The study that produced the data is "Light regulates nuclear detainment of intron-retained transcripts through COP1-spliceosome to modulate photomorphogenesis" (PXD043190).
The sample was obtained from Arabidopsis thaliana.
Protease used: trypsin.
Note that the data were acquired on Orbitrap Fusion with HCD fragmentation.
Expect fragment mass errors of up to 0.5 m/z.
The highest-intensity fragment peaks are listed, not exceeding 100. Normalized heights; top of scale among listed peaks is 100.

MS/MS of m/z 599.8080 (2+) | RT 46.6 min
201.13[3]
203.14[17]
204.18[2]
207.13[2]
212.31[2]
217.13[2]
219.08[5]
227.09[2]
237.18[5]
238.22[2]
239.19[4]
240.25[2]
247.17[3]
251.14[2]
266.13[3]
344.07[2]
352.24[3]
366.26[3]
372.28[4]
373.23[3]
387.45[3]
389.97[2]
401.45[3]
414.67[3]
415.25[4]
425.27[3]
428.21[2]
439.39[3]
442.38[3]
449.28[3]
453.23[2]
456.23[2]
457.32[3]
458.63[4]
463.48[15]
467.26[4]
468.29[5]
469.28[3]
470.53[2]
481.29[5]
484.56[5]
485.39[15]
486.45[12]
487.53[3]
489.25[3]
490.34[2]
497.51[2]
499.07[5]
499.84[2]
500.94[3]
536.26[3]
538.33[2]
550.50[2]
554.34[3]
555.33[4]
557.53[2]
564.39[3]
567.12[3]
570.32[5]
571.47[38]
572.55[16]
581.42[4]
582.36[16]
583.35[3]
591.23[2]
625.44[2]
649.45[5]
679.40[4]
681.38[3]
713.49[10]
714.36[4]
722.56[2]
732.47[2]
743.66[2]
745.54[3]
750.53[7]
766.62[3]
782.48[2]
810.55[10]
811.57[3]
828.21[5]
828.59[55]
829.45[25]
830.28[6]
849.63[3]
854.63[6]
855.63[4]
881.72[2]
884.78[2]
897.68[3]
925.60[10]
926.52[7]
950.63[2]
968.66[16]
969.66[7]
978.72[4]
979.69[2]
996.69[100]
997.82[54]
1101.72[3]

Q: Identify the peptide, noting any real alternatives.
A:
* FVTHIDDPAIA	99%

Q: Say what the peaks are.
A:
203.14  y2+
485.39  b4+
713.49  b6+
828.59  b7+
925.60  b8+
463.48  b8++
996.69  b9+
810.55  b7-H2O+
968.66  a9+
811.57  b7-H2O+ M+1
829.45  b7+ M+1
926.52  b8+ M+1
997.82  b9+ M+1

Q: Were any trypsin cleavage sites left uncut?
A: No missed sites.

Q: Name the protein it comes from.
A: Methyltransferase type 11 domain-containing protein (At4g29590, A0A178UTX2), residues 130 to 140; number of other genes with the same peptide: 3.

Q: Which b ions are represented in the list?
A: b4, b6, b7, b8 and b9.

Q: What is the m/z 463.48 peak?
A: The peak at m/z 463.48 is b8++: the first 8 residues (FVTHIDDP), charge 2+.